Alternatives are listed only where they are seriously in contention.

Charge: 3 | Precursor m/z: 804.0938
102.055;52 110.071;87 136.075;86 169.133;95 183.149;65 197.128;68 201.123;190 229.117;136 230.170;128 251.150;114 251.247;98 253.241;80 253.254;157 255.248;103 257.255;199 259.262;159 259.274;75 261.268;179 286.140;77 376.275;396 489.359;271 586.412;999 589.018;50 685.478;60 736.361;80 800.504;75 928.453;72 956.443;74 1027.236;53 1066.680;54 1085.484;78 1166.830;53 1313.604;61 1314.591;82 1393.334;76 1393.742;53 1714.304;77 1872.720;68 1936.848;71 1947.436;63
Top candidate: VEGYEQLHLDEPVTDVPLK(tmt) [confident]
PTMs: a TMT 6/10/11-plex tag on K19 | Calculated monoisotopic mass: 2409.2630 Da | Precursor error: -1.4 ppm | Bonds covered: 9 of 18 | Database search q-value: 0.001 | From protein: Link domain-containing protein (MGAL_10B058414, A0A8B6BRW7) | Protein positions: 904-922 | Organism: Mytilus galloprovincialis
Ion assignments:
376.275 y1
489.359 y2
586.412 y3
685.478 y4
800.504 y5
229.117 b2
286.140 b3
956.443 b8
1313.604 b11
201.123 a2
928.453 a8
169.133 int(PV-CO)
197.128 int(PV)
251.150 int(LH)
102.055 Imm-E
110.071 Imm-H
136.075 Imm-Y
230.170 whole tag

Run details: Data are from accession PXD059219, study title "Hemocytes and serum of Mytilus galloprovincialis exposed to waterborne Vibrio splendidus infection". Taxon: Mytilus galloprovincialis. Recorded for this sample: run type: fraction series; material: hemocytes; tmt mix: 5 control and 5 Vibrio splendidus infected pools; fraction: high pH fraction 3. Cleaved with trypsin. Acquired on LTQ Orbitrap Elite.